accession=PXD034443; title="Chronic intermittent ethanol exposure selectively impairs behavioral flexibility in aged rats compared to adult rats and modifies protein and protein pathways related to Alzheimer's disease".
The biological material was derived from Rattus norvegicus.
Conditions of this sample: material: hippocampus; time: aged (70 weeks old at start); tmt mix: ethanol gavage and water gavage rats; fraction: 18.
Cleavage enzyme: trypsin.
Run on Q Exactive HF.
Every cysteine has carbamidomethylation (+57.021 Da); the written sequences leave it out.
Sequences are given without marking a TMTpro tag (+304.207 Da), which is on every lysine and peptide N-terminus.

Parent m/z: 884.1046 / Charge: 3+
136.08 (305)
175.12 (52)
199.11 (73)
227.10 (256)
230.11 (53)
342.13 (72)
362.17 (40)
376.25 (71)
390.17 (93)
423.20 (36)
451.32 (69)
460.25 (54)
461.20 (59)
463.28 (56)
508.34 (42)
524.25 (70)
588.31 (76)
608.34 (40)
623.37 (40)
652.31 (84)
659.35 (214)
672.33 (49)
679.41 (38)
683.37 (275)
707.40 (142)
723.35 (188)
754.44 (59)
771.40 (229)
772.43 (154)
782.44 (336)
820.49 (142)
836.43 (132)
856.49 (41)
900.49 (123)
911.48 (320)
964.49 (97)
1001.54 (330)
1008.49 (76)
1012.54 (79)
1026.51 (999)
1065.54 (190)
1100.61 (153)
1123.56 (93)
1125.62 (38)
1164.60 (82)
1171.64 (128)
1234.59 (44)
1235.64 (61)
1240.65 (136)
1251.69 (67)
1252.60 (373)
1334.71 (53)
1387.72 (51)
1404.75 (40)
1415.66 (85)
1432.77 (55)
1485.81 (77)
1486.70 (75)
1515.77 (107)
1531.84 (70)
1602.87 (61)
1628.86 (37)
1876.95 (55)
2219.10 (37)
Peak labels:
136.08: imm(Y)
175.12: y1
199.11: int(PE-CO)
227.10: int(PE)
230.11: int(TQ)
342.13: int(EDP)
376.25: b1
390.17: int(PEY)
423.20: y3
460.25: y4-CH4SO
461.20: int(PEYA)
463.28: b2
524.25: y4
588.31: y5-CH4SO
608.34: b3-H2O
652.31: y5
659.35: y6-CH4SO
683.37: b4
723.35: y6
754.44: a5
772.43: y7-CH4SO
782.44: b5
836.43: y7
900.49: y8-CH4SO
911.48: b6
964.49: y8
1001.54: y9-CH4SO
1008.49: b7-H2O
1026.51: b7
1065.54: y9
1100.61: y10-CH4SO
1123.56: b8
1164.60: y10
1171.64: y11-CH4SO
1234.59: b9-H2O
1235.64: y11
1252.60: b9
1334.71: y12-CH4SO
1415.66: b10
1486.70: b11
Possible identities:
1. ASYGVEDPEYAVTQLAQTTM(ox)R: 0.99
PTMs: oxidation on M20
Theoretical neutral mass: 2649.2917 Da
Protein match: Stomatin-like protein 2, mitochondrial (Stoml2, Q4FZT0)
Measured neutral mass: 2649.292 Da
Order not fixed by the main ion series: Y3-G4, T19-M20